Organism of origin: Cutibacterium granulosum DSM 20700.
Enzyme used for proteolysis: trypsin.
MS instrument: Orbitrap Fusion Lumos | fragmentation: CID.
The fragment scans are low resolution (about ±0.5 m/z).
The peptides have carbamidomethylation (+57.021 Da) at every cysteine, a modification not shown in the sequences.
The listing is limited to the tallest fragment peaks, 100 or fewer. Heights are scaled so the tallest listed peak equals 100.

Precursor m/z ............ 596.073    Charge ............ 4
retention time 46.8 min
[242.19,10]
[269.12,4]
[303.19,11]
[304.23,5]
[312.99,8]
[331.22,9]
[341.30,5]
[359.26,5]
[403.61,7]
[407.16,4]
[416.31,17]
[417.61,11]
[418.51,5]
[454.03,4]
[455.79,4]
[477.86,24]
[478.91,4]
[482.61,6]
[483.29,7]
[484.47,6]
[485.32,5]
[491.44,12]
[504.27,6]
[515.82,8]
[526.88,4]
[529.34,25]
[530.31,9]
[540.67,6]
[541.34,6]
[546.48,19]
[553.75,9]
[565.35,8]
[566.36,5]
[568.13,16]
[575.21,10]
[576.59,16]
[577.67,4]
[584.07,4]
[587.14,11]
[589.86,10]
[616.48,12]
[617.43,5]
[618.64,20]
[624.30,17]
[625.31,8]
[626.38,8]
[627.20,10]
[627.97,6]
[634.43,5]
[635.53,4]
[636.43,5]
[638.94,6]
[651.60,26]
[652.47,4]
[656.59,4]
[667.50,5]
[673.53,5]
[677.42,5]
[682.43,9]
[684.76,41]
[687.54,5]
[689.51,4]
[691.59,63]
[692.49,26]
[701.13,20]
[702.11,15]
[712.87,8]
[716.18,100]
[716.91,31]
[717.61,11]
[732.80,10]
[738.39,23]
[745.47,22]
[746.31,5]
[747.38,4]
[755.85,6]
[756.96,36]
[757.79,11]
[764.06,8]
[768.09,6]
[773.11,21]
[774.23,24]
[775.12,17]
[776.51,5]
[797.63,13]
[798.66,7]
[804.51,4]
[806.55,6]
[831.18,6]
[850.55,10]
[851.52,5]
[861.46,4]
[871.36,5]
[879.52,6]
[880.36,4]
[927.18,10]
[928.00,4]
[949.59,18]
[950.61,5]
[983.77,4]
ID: LGCHRPIFVGDRLDTDILGAR
Confidence: highly likely, 90%
Chemical formula: C103H169N33O30S | Theoretical neutral mass: 2380.2434 Da
Labelled peaks: {"303.19": "y3", "416.31": "y4", "529.34": "y5", "745.47": "y7", "565.35": "y10^2+", "651.60": "y12^2+", "701.13": "y13^2+", "879.52": "y16^2+", "684.76": "y18^3+", "756.96": "y20^3+", "331.22": "b3", "624.30": "b5", "491.44": "b8^2+", "927.18": "b16^2+", "626.38": "y6-18", "530.31": "y5 iso1", "625.31": "b5 iso1", "746.31": "y7 iso1"}